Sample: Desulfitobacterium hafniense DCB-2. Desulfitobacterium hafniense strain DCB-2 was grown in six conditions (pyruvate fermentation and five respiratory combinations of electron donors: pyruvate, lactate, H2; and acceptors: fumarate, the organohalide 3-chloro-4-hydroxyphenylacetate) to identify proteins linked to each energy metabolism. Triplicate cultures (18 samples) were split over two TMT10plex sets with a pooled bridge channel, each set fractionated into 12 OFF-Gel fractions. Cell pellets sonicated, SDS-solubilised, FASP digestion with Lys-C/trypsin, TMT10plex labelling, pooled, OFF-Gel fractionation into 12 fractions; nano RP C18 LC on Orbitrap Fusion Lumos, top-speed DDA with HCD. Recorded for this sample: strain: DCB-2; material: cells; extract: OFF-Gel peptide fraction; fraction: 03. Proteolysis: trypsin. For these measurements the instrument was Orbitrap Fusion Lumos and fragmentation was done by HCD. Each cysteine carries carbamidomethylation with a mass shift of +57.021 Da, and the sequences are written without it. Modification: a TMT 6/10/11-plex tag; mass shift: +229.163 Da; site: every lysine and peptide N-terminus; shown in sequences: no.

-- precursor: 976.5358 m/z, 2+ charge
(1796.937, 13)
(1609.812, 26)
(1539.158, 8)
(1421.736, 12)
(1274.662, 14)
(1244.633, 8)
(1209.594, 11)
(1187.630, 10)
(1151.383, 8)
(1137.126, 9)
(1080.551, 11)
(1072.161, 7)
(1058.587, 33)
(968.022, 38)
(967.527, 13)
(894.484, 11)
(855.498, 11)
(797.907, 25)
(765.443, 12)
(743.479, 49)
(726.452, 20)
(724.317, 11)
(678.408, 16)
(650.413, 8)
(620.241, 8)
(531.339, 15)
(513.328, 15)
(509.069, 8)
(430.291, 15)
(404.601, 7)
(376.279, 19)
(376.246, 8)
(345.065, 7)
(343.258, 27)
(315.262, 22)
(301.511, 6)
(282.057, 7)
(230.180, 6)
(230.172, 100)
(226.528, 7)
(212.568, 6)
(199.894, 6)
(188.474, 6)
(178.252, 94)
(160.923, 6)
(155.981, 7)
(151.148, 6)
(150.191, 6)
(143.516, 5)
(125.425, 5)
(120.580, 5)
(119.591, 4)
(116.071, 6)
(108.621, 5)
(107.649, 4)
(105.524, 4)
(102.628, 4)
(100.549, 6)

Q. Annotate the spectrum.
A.
cleaved tag	230.172
a1	315.262
b1	343.258
y1	376.279
b2	430.291
b3-H2O	513.328
b3	531.339
a4	650.413
b4	678.408
y4-NH3	726.452
y4	743.479
b5	765.443
y5-NH3	855.498
b6	894.484
p-H2O++	967.527
p-NH3++	968.022
y7	1058.587
b8	1080.551
y8	1187.630
b9	1209.594
y9	1274.662
y10	1421.736
y12	1609.812

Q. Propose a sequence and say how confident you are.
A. ISTFSEGEEPNRK
Confidence in the match: 99%